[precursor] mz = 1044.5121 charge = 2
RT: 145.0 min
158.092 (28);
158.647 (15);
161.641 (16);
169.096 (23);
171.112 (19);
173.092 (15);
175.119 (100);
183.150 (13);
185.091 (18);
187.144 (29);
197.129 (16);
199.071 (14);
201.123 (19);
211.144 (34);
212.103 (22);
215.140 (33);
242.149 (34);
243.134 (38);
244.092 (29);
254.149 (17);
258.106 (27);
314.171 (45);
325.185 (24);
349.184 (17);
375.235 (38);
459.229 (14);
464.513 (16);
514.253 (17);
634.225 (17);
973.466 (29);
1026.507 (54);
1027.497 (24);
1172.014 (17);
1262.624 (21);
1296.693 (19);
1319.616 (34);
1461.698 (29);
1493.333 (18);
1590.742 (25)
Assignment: LEAALEAAGMQAAEIEDISR (confidence 90%)
Modifications: none
Elemental formula: C87H146N24O33S
Calculated monoisotopic mass: 2087.0205 Da
Backbone bonds with an ion: 7 of 19
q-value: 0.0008
Taxon: Chlamydomonas reinhardtii
Measured neutral mass: 2087.010 Da
Annotation: {"175.119": "y(1)", "314.171": "b(3)", "243.134": "b(2)", "375.235": "y(3)", "1319.616": "y(12)", "215.140": "a(2)", "1461.698": "y(14)", "158.092": "y(1)-NH3", "1590.742": "y(15)"}

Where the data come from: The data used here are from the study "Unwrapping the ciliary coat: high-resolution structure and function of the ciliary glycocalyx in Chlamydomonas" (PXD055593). The sample was prepared from Chlamydomonas reinhardtii. Sample conditions: strain: M32; genotype: wild type; material: isolated cilia. The protease used was trypsin. MS/MS on Q Exactive HF, fragmentation by HCD.